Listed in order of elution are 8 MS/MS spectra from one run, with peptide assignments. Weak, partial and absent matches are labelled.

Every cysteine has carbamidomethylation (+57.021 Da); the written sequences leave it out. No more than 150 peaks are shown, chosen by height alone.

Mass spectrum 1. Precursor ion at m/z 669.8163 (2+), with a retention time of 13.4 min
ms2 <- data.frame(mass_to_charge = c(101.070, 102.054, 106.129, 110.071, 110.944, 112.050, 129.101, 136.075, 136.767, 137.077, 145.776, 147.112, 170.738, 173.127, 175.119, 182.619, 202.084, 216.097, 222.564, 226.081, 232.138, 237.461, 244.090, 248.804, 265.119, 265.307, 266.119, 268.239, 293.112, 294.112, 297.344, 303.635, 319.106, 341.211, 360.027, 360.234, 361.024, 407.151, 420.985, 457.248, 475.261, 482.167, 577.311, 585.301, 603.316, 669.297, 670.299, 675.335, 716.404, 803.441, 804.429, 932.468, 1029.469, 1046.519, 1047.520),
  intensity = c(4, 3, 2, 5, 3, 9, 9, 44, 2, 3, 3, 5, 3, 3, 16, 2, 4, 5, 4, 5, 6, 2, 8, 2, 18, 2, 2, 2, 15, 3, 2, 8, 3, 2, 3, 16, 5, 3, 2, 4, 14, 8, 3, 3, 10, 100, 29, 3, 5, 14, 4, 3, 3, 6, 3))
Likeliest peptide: YENESLQN[Deamidated]GRK (0.99)
Matched intensity: 44% | Backbone bonds with an ion: 8 of 10 | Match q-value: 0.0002 | Protein: Proliferation marker protein Ki-67 (MKI67, P46013) | Neutral mass: 1337.618 Da | Order not shown by the fragments: Y1-E2, G9-R10
Ion assignments: imm Y = 136.075, a2 = 265.119, y3 = 360.234, b2 = 293.112, y4 = 475.261, y7 = 803.441, y5 = 603.316, y1-H2O = 129.101, internal-EN = 244.090, y9 = 1046.519, y1 = 147.112, y6 = 716.404, internal-EN-H2O = 226.081, internal-EN-CO = 216.097, y4-H2O = 457.248, imm Q = 101.070, y9 M+1 = 1047.520, imm Y M+1 = 137.077, y8 = 932.468, b2 M+1 = 294.112, b3 = 407.151, imm E = 102.054, a2 M+1 = 266.119

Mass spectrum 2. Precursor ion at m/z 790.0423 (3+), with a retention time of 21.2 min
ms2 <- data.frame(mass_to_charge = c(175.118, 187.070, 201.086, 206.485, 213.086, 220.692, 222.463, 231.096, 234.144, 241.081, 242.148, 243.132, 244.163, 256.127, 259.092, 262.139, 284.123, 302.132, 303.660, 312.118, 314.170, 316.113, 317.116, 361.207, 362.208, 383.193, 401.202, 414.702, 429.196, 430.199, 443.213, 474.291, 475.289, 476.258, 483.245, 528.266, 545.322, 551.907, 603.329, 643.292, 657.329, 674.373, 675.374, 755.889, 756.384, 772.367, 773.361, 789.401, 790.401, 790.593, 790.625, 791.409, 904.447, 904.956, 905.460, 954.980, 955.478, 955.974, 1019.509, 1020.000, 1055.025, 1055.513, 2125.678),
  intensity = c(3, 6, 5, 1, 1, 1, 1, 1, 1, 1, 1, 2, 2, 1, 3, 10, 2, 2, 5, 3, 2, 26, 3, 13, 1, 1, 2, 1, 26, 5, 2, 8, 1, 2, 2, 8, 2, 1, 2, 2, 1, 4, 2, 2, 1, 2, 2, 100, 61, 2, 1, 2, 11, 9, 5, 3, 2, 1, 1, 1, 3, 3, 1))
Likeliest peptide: EEAETPAEATGKPQRDEAGPQR with an M+1 precursor (0.90)
Matched intensity: 22% | Backbone bonds with an ion: 8 of 21 | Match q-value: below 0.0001 | Protein: Protein KRI1 homolog (KRI1, Q8N9T8) | Neutral mass: 2367.105 Da (M+1 peak) | Order not shown by the fragments: P6-E8, A9-R15, E17-Q21
Ion assignments: internal-DEA = 316.113, y17^2 = 904.447, y17^2 M+1 = 904.956, y17^2 M+2 = 905.460, y1 = 175.118, y18^2 = 954.980, y20^2 = 1055.025, b2 = 259.092, b3-H2O = 312.118, internal-DEA M+1 = 317.116, y7 = 772.367, y18^2 M+1 = 955.478, y14^2 = 755.889, a3 = 302.132, y6 = 657.329, y18^2 M+2 = 955.974, b2-H2O = 241.081, a2 = 231.096, y19^2 = 1019.509

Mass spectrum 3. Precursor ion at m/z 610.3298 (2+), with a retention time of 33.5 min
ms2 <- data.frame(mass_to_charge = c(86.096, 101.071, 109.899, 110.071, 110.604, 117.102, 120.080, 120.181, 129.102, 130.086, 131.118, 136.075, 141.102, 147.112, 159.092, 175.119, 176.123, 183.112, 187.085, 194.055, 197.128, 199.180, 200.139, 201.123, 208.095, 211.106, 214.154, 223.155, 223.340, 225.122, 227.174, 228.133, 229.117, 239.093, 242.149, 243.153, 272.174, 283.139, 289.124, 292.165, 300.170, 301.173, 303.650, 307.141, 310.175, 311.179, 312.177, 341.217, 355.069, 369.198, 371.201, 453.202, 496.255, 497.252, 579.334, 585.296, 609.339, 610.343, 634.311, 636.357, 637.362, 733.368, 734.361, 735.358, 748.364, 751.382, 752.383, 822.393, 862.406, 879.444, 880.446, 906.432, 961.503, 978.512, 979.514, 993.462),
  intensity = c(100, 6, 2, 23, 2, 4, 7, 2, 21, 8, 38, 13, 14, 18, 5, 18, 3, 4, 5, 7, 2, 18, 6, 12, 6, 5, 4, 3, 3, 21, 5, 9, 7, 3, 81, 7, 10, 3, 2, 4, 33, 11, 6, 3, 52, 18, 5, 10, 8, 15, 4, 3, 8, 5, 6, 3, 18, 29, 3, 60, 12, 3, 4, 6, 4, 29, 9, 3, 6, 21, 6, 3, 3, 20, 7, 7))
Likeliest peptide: LQVQN[Deamidated]GPIGHR (0.99)
Matched intensity: 51% | Backbone bonds with an ion: 8 of 10 | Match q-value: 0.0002 | Protein: Synaptojanin-2-binding protein (SYNJ2BP, P57105) | Neutral mass: 1218.645 Da | Order not shown by the fragments: L1-Q2, P7-I8
Ion assignments: imm L/I = 86.096, b2 = 242.149, y6 = 636.357, y7 = 751.382, imm H = 110.071, b2-NH3 = 225.122, y8 = 879.444, y9 = 978.512, y1 = 175.119, y3 = 369.198, y6 M+1 = 637.362, b3 = 341.217, y7 M+1 = 752.383, internal-QV = 228.133, y9 M+1 = 979.514, b2 M+1 = 243.153, y5 = 579.334, imm Q = 101.071, internal-QV-CO = 200.139, y8 M+1 = 880.446, y2 = 312.177, y7-NH3 = 734.361, a2 = 214.154, y1 M+1 = 176.123

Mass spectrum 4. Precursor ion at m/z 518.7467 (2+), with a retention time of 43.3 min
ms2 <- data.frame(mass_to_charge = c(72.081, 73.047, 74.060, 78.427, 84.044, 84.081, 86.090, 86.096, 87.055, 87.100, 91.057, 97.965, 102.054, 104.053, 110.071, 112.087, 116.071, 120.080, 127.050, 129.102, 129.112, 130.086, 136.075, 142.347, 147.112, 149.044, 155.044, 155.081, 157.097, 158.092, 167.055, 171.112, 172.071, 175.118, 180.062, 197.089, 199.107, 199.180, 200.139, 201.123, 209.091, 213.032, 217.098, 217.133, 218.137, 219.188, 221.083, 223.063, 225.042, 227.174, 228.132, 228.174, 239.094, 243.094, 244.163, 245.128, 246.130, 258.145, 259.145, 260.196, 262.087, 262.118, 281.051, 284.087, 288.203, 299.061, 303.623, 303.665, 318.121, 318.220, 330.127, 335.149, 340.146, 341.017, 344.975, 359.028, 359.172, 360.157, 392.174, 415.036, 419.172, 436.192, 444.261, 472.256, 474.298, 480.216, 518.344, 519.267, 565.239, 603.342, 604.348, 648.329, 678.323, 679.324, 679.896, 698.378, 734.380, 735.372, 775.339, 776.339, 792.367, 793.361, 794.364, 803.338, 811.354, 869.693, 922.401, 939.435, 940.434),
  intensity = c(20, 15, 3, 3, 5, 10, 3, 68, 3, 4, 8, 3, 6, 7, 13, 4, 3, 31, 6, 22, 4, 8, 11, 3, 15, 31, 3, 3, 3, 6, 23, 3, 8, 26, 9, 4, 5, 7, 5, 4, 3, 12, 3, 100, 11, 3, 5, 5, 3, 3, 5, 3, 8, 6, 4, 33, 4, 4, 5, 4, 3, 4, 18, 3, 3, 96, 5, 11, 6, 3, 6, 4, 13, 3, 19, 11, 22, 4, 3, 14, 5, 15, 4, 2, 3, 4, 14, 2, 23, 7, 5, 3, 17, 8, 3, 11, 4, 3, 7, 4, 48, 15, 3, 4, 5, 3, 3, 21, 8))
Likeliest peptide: PFNLETCR (0.99)
Matched intensity: 46% | Backbone bonds with an ion: 7 of 7 | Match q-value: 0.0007 | Protein: Sorcin (SRI, P30626) | Neutral mass: 1035.479 Da | Order not shown by the fragments: none
Ion assignments: a2 = 217.133, imm L/I = 86.096, y6 = 792.367, b2 = 245.128, imm F = 120.080, y1 = 175.118, y4 = 565.239, b3 = 359.172, y7 = 939.435, y5 = 678.323, y3 = 436.192, a2 M+1 = 218.137, y5 M+1 = 679.324, y7 M+1 = 940.434, y6-NH3 = 775.339, y1-NH3 = 158.092, y2-NH3 = 318.121, imm E = 102.054, imm E-H2O = 84.044, y3-NH3 = 419.172, internal-NL-CO = 200.139, internal-NL = 228.132, imm R-NH3 = 112.087, internal-FN = 262.118, y2 = 335.149, imm R = 129.112, b2 M+1 = 246.130, a4 = 444.261, imm L/I M+1 = 87.100, y6-NH3 M+1 = 776.339, y7-NH3 = 922.401, imm T = 74.060, imm N = 87.055, internal-TC = 262.087, b4 = 472.256

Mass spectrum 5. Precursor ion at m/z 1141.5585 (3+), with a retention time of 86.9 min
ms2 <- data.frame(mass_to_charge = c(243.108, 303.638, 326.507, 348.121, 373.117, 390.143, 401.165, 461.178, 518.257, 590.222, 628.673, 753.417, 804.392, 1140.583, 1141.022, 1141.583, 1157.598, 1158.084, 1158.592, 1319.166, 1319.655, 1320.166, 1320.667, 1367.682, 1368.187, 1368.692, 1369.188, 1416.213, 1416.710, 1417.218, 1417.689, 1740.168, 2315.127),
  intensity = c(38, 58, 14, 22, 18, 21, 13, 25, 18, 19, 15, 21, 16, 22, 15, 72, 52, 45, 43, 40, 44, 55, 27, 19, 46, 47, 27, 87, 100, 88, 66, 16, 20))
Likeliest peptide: NQM[Oxidation]AEPPPPEPPAGPSEVEQQLQAEAEHLRK with an M+2 precursor (0.60)
Neutral mass: 3421.654 Da (M+2 peak)
Ion assignments: y26^2 M+1 = 1416.710, y26^2 M+2 = 1417.218, y26^2 = 1416.213, y21^2 = 1157.598, y25^2 M+2 = 1368.692, y25^2 M+1 = 1368.187, y24^2 = 1319.166, b2 = 243.108, y25^2 M+3 = 1369.188, b4 = 461.178, internal-M[Oxidation]AE = 348.121, b3 = 390.143, y25^2 = 1367.682, b5 = 590.222, b3-NH3 = 373.117, internal-PPPPE = 518.257, internal-AEAE = 401.165

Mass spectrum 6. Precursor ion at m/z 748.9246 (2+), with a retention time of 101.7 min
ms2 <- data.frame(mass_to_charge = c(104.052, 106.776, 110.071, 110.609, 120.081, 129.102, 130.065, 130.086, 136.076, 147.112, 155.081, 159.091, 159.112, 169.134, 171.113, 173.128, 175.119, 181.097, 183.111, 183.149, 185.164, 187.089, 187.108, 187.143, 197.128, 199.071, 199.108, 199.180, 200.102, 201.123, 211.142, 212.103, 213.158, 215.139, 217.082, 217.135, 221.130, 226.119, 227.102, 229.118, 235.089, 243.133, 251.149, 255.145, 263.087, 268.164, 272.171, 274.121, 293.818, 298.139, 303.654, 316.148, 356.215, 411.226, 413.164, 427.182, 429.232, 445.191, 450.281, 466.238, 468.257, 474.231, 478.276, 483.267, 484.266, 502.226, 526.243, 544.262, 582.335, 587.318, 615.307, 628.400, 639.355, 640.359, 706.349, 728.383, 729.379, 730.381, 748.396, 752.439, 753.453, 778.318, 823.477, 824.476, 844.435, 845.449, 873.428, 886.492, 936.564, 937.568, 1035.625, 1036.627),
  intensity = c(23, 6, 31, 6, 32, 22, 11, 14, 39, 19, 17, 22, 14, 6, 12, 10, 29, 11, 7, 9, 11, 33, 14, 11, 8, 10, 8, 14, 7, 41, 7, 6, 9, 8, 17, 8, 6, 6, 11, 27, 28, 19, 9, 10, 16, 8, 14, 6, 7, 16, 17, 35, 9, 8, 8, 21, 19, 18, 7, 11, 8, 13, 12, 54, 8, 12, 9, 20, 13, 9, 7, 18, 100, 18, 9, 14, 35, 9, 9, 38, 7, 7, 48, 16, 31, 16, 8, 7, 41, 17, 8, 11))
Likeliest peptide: LSDSRIALKSGYGK with an M+2 precursor (0.90)
Matched intensity: 32% | Backbone bonds with an ion: 7 of 13 | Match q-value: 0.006 | Protein: Protein FRG1 (FRG1, Q14331) | Neutral mass: 1495.835 Da (M+2 peak) | Order not shown by the fragments: L1-S2, S4-R5, K9-G13
Ion assignments: y6 = 639.355, y8 = 823.477, y9 = 936.564, b2 = 201.123, imm Y = 136.076, y7 = 752.439, b3 = 316.148, y1-H2O = 129.102, y1 = 147.112, y6 M+1 = 640.359, y9 M+1 = 937.568, y8 M+1 = 824.476, b3-H2O = 298.139, y2-NH3 = 187.108, y1-NH3 = 130.086, a2 = 173.128, b2-H2O = 183.111

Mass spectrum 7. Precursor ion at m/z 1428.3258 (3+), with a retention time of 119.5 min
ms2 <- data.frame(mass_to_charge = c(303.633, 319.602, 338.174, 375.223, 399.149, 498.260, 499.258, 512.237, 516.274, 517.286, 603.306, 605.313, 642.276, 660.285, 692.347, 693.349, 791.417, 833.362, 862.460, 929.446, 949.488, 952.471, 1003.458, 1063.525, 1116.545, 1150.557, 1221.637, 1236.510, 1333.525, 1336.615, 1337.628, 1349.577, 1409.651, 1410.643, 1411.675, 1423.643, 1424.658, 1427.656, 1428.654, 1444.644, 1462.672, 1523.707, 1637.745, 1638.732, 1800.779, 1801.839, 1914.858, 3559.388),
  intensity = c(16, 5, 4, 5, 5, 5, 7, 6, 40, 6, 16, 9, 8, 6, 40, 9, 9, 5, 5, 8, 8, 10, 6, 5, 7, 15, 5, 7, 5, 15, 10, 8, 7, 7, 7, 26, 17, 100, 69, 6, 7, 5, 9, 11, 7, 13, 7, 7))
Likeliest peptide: NTTGIEESTDGMILGP[Oxidation]EDLSYQIYDVSGESNSAVSTEDLK with an M+2 precursor (0.90)
Matched intensity: 51% | Backbone bonds with an ion: 15 of 39 | Protein: La-related protein 4 (LARP4, Q71RC2) | Neutral mass: 4281.956 Da (M+2 peak) | Order not shown by the fragments: N1-M12, G15-I23, D25-V26, G28-E29, T36-E37, D38-K40
Ion assignments: parent^3 = 1427.656, y6 = 692.347, y14 = 1423.643, y14 M+1 = 1424.658, y11 = 1150.557, y13 = 1336.615, y13 M+1 = 1337.628, y6 M+1 = 693.349, y7 = 791.417, y16 = 1637.745, y5 = 605.313, y9 = 949.488, b13 = 1349.577, y17 = 1800.779, b12 = 1236.510, b14 = 1462.672, b14-H2O = 1444.644, y3 = 375.223, y8 = 862.460, y10 = 1063.525

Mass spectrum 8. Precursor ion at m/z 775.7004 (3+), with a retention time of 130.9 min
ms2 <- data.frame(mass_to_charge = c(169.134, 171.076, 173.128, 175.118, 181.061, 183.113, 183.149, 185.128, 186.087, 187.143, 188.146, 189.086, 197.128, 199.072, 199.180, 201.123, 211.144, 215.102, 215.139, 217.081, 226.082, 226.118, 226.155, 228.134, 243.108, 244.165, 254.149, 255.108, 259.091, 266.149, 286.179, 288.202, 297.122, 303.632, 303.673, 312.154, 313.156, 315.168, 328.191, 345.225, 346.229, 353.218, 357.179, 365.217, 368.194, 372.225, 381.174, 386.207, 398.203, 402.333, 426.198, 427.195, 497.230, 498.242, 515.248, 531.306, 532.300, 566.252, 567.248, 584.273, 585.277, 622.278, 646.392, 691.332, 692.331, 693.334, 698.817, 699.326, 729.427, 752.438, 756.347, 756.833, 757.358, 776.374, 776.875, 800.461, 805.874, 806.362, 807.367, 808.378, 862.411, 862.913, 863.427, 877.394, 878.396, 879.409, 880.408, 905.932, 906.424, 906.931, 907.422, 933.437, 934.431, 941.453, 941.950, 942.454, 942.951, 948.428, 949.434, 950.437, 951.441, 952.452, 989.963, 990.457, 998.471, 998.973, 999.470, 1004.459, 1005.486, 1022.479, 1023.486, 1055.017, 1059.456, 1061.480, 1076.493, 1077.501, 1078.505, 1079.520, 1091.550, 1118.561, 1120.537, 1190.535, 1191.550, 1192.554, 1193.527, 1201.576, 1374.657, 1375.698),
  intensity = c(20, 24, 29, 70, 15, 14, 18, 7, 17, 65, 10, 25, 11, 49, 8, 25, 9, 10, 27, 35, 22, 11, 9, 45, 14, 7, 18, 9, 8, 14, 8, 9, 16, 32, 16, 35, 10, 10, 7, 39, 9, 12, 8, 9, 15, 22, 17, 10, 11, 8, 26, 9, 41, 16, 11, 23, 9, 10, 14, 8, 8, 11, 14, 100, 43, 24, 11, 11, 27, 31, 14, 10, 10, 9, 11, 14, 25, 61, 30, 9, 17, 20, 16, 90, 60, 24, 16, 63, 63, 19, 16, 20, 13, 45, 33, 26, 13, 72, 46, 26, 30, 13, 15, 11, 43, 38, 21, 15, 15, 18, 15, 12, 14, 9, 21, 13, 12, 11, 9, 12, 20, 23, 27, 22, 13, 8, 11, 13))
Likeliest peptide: ESLNASIVDAINQAADCWGIR and a sodium ion in place of a proton (+21.982 Da), position not fixed by the fragments (0.90)
Protein: Stomatin-like protein 2, mitochondrial (STOML2, Q9UJZ1) | Neutral mass: 2324.079 Da
Ion assignments: y5 = 691.332, y7 = 877.394, y8 = 948.428, y1 = 175.118, y16^2 = 905.932, y6 = 806.362, y7 M+1 = 878.396, b2-H2O = 199.072, y8 M+1 = 949.434, y17^2 = 941.453, internal-LN = 228.134, y5 M+1 = 692.331, y18^2 = 998.471, b5-H2O = 497.230, y3 = 345.225, y18^2 M+1 = 998.973, b3-H2O = 312.154, b2 = 217.081, y17^2 M+1 = 941.950, b9 = 951.441, y6 M+1 = 807.367, internal-SL-CO = 173.128, y8 M+2 = 950.437, y17^2 M+2 = 942.454, b4-H2O = 426.198, a2 = 189.086, internal-SL = 201.123, y14^2 = 805.874, y5 M+2 = 693.334, y10 = 1190.535, y4 = 531.306, y9 = 1076.493, y18^2 M+2 = 999.470, y15^2 M+1 = 862.913, b9-H2O = 933.437, b10 = 1022.479, y15^2 = 862.411, internal-NA = 186.087, b10 M+1 = 1023.486, b10-H2O = 1004.459, y18-NH3^2 = 989.963, y13^2 = 756.347, internal-NQ = 243.108, internal-SL-H2O = 183.113, y9-NH3 = 1059.456, b9 M+1 = 952.452, y9 M+1 = 1077.501, y17^2 M+3 = 942.951, y9 M+2 = 1078.505, y19^2 = 1055.017, y12 = 1374.657, b5 = 515.248, y18-NH3^2 M+1 = 990.457, internal-SLNA = 386.207, b3-H2O M+1 = 313.156, internal-SLN = 315.168, y3 M+1 = 346.229, y6 M+2 = 808.378, y2 = 288.202, b6-H2O = 584.273, internal-AI = 185.128

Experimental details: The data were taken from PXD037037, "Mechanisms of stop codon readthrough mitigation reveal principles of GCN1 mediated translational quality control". The study covers Caenorhabditis elegans and Homo sapiens. enzyme=trypsin. Mass spectrometer Q Exactive HF, fragmentation HCD.